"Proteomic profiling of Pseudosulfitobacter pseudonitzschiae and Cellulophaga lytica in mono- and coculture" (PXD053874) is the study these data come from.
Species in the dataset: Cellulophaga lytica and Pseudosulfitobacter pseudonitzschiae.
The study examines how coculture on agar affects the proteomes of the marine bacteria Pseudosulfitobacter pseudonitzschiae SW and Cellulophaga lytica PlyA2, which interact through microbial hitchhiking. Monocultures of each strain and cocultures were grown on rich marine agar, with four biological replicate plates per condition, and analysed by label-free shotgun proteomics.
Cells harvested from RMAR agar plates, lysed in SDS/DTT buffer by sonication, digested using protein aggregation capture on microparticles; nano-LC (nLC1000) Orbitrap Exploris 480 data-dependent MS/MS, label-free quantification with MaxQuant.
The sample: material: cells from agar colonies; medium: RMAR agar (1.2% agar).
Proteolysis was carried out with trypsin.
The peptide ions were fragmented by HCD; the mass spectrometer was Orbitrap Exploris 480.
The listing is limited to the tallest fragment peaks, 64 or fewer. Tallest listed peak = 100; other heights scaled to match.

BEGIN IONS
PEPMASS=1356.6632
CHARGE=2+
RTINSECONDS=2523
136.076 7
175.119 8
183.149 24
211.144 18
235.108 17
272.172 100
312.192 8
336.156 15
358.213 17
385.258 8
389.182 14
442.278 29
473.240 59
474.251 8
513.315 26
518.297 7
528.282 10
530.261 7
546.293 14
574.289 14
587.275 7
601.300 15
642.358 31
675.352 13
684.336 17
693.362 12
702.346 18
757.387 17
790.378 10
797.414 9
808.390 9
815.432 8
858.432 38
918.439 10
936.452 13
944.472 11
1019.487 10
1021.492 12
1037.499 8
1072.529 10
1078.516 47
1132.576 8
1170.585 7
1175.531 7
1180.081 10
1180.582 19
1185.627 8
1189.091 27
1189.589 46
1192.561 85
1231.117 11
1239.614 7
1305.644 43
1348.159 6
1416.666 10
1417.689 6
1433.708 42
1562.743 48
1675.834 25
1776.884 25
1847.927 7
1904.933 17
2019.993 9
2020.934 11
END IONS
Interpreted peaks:
immonium Y	136.076
y1	175.119
internal PI-CO	183.149
internal PI	211.144
b2	235.108
y2	272.172
internal TPI	312.192
b3	336.156
internal PIF	358.213
y3	385.258
y4	442.278
internal PIFD	473.240
y5	513.315
a5	518.297
b5-H2O	528.282
internal PIFDG	530.261
b5	546.293
internal PIFDGA	601.300
y6	642.358
b6-H2O	675.352
b6	693.362
y7	757.387
b7-H2O	790.378
b7	808.390
y8	858.432
b9-H2O	918.439
b9	936.452
b10-H2O	1019.487
y9	1021.492
b10	1037.499
y10	1078.516
b11-H2O	1132.576
y11-NH3	1175.531
y22-H2O++	1180.081
y22-NH3++	1180.582
y22++	1189.091
y22++ iso1	1189.589
y11	1192.561
y23++	1239.614
y12	1305.644
parent-NH3++	1348.159
y13-NH3	1416.666
y13	1433.708
y14	1562.743
y15	1675.834
y16	1776.884
y17	1847.927
y18	1904.933
Sequence: YATPIFDGATLEQINGYTDEAGIPR - 99%
Bonds covered: 22 of 24
Source protein: DNA-directed RNA polymerase subunit beta (rpoB, F0RA30)
Protein positions: 1110-1134
Species: Cellulophaga lytica
Measured neutral mass: 2711.312 Da